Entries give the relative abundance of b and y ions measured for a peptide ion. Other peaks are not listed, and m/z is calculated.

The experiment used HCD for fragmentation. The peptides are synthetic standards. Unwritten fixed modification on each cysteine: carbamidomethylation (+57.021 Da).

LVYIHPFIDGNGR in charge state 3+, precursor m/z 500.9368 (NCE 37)
(175.119) 82 y1
(213.160) 104 b2
(232.140) 11 y2
(376.223) 10 b3
(403.205) 376 y4
(438.222) 69 y8++
(506.752) 87 y9++
(518.232) 115 y5
(631.316) 122 y6
(778.384) 157 y7
(875.437) 999 y8
(1012.496) 87 y9

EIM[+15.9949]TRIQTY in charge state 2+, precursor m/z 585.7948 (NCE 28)
(182.081) 879 y1
(243.134) 151 b2
(283.129) 999 y2
(380.705) 31 b6++
(390.169) 50 b3
(411.187) 60 y3
(444.734) 32 b7++
(464.731) 50 y7++
(521.273) 39 y8++
(524.271) 22 y4
(647.318) 130 b5
(680.373) 154 y5
(760.402) 154 b6
(781.420) 455 y6
(888.461) 416 b7
(928.456) 672 y7
(989.508) 136 b8

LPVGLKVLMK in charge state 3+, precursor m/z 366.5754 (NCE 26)
(147.113) 263 y1
(211.144) 38 b2
(278.153) 146 y2
(367.234) 575 b4
(391.237) 62 y3
(394.757) 170 y7++
(444.291) 280 y8++
(492.817) 999 y9++
(731.485) 47 y6
(788.506) 579 y7
(887.575) 177 y8

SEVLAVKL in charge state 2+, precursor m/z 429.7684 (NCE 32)
(132.102) 49 y1
(217.082) 999 b2
(260.197) 614 y2
(272.197) 13 y5++
(316.150) 175 b3
(359.265) 169 y3
(429.234) 24 b4
(430.302) 267 y4
(500.271) 27 b5
(543.386) 269 y5
(642.455) 186 y6
(771.497) 11 y7

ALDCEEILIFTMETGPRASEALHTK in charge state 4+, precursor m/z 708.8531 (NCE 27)
(147.113) 75 y1
(185.128) 103 b2
(543.607) 54 y15+++
(555.307) 51 y10++
(583.817) 137 y11++
(592.630) 65 y16+++
(630.324) 34 y17+++
(634.341) 261 y12++
(698.863) 330 y13++
(718.271) 89 b6
(764.383) 405 y14++
(785.415) 32 y7
(814.907) 849 y15++
(831.355) 315 b7
(888.441) 999 y16++
(944.439) 311 b8
(944.983) 266 y17++
(1001.525) 102 y18++
(1057.523) 162 b9

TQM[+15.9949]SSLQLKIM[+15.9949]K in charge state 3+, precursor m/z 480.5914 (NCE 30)
(147.113) 573 y1
(230.114) 871 b2
(294.148) 240 y2
(388.739) 49 y6++
(407.232) 268 y3
(445.281) 124 y7++
(488.797) 307 y8++
(532.313) 631 y9++
(535.327) 301 y4
(605.830) 999 y10++
(648.411) 475 y5
(776.470) 231 y6
(889.554) 77 y7
(976.586) 61 y8

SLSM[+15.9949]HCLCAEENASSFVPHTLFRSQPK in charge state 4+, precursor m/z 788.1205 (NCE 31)
(147.113) 128 y1
(201.123) 251 b2
(244.166) 128 y2
(557.312) 74 y9++
(605.838) 999 y10++
(728.907) 287 y12++
(732.280) 79 b6
(772.423) 226 y13++
(815.939) 538 y14++
(845.364) 98 b7
(851.457) 267 y15++
(908.479) 279 y16++
(976.557) 85 y8
(1005.395) 229 b8
(1076.432) 123 b9
(1205.475) 99 b10
(1210.669) 725 y10

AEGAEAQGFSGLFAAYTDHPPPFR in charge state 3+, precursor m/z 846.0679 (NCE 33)
(175.119) 205 y1
(201.087) 202 b2
(258.108) 405 b3
(307.176) 48 y5++
(329.146) 233 b4
(419.240) 51 y3
(458.188) 46 b5
(483.743) 38 y8++
(516.293) 263 y4
(529.225) 173 b6
(613.346) 999 y5
(657.284) 45 b7
(709.846) 148 y12++
(750.405) 307 y6
(794.899) 120 y14++
(838.415) 160 y15++
(865.432) 80 y7
(911.949) 61 y16++
(940.460) 410 y17++
(966.479) 128 y8
(1040.008) 93 y19++
(1104.529) 91 y20++
(1129.542) 181 y9
(1200.580) 175 y10
(1271.617) 173 y11
(1418.685) 146 y12

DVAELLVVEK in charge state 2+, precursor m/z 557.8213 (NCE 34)
(147.113) 157 y1
(215.103) 760 b2
(276.155) 199 y2
(286.140) 223 b3
(350.734) 13 y6++
(375.224) 442 y3
(415.182) 115 b4
(474.292) 305 y4
(528.266) 43 b5
(587.376) 322 y5
(641.350) 43 b6
(700.460) 447 y6
(829.503) 352 y7
(900.540) 999 y8

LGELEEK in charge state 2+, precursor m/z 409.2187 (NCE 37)
(147.113) 410 y1
(171.113) 347 b2
(276.155) 859 y2
(300.155) 629 b3
(405.198) 337 y3
(518.282) 506 y4
(647.325) 138 y5
(704.346) 999 y6

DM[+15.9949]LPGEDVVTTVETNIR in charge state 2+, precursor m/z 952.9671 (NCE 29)
(175.119) 49 y1
(263.070) 924 b2
(288.203) 22 y2
(376.154) 190 b3
(402.246) 43 y3
(503.294) 127 y4
(632.336) 193 y5
(659.271) 43 b6
(688.357) 21 y12++
(731.405) 148 y6
(765.394) 999 y14++
(774.297) 30 b7
(821.936) 211 y15++
(832.452) 225 y7
(873.366) 56 b8
(933.500) 645 y8
(972.434) 40 b9
(1032.568) 545 y9
(1131.637) 186 y10
(1246.664) 234 y11
(1375.706) 52 y12
(1432.728) 130 y13
(1529.781) 778 y14
(1642.865) 30 y15

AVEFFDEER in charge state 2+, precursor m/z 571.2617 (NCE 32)
(171.113) 978 b2
(175.119) 193 y1
(300.155) 282 b3
(304.162) 291 y2
(348.153) 129 y5++
(421.688) 24 y6++
(433.204) 410 y3
(447.224) 26 b4
(486.209) 3 y7++
(548.231) 502 y4
(594.292) 3 b5
(695.299) 725 y5
(842.368) 799 y6
(971.411) 999 y7
(1070.479) 14 y8

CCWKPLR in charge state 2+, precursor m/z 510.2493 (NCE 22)
(175.119) 240 y1
(321.069) 568 b2
(385.256) 999 y3
(430.234) 196 y6++
(507.148) 320 b3
(513.351) 399 y4
(635.243) 155 b4
(699.430) 710 y5
(845.380) 191 b6
(859.461) 48 y6